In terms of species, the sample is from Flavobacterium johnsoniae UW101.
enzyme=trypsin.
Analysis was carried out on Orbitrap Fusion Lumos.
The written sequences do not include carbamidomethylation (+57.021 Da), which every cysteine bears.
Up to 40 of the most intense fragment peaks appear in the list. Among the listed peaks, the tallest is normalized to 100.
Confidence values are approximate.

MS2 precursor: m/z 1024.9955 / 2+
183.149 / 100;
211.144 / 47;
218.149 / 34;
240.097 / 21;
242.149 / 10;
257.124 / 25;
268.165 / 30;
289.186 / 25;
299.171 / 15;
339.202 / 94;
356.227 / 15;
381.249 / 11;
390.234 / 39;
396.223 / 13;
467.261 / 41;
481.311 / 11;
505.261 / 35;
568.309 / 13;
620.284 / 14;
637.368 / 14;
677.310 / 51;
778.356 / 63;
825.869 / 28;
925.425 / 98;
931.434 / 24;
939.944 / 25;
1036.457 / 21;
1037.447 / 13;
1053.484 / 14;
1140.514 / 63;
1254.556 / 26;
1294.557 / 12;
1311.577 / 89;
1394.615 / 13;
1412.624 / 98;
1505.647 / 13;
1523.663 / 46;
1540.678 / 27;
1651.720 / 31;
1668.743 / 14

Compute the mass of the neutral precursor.
By the relation M = (m/z − 1.00728) × 2, M is 2047.976 Da.

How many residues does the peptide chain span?
20 residues long.

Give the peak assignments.
218.15: y2 +AK, 289.19: y3 +A, 390.23: y4 +T, 505.26: y5 +D, 620.28: y6 +D, 677.31: y7 +G, 778.36: y8 +T, 925.43: y9 +F, 1053.48: y10 +Q, 1140.51: y11 +S, 1254.56: y12 +N, 1311.58: y13 +G, 1412.62: y14 +T, 1540.68: y15 +Q, 1668.74: y16 +Q, 939.94: y18++ +PI, 268.17: b3 +GLP, 381.25: b4 +I, 637.37: b6 +QQ, 1036.46: y10-NH3, 1294.56: y13-NH3, 1394.62: y14-H2O, 1523.66: y15-NH3, 1651.72: y16-NH3, 825.87: y16-H2O++, 931.43: y18-NH3++, 183.15: internal-LP-CO, 211.14: internal-LP, 242.15: internal-IQ, 257.12: internal-QQ, 339.20: internal-PIQ, 467.26: internal-PIQQ, 568.31: internal-PIQQT

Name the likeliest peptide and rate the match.
GLPIQQTGNSQFTGDDTAAK (confidence 0.99)

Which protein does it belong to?
RagB/SusD domain protein (Fjoh_4815, A5FAF6), residues 319 to 338.

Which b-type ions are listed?
b3, b4 and b6.